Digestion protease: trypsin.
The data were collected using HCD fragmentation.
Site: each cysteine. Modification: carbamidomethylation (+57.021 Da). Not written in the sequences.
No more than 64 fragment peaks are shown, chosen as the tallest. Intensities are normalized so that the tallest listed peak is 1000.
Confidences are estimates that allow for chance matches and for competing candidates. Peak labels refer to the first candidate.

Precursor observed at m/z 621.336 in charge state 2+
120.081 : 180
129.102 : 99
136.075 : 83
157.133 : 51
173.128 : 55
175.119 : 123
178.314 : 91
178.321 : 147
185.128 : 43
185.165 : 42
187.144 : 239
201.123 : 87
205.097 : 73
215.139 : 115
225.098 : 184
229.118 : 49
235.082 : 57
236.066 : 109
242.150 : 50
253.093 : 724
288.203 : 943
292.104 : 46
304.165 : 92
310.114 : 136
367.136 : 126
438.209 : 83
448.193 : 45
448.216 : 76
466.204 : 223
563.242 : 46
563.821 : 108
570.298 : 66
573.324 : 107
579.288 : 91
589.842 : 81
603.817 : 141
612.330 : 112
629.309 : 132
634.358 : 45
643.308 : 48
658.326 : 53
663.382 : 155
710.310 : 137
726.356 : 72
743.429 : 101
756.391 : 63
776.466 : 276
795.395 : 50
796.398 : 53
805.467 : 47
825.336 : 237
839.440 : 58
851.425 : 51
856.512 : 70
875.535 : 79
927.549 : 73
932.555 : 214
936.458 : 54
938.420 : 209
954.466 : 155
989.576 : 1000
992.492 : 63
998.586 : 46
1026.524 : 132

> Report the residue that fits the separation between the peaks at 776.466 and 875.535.
gap=99.069; residue=valine (V); residue mass=99.068

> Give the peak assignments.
{"120.081": "F immonium", "175.119": "y1", "201.123": "int(LD-CO)", "225.098": "a2", "229.118": "int(LD)", "235.082": "b2-H2O", "253.093": "b2", "288.203": "y2", "292.104": "b3-H2O", "310.114": "b3", "367.136": "b4", "438.209": "a5", "448.193": "b5-H2O", "466.204": "b5", "563.821": "y10++", "579.288": "b6", "612.330": "prec-H2O++", "663.382": "y5", "726.356": "b7", "776.466": "y6", "839.440": "b8", "875.535": "y7", "932.555": "y8", "936.458": "b9-H2O", "954.466": "b9", "989.576": "y9"}

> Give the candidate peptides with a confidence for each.
- DHGGVIFLDIR (prob. 0.99)
Probably mixed in: FGVIDFDSEGR/2 at m/z 621.30, with b2 205.097, b3 304.165, y4 448.216, y5 563.242, y6 710.310, y7 825.336, y8 938.420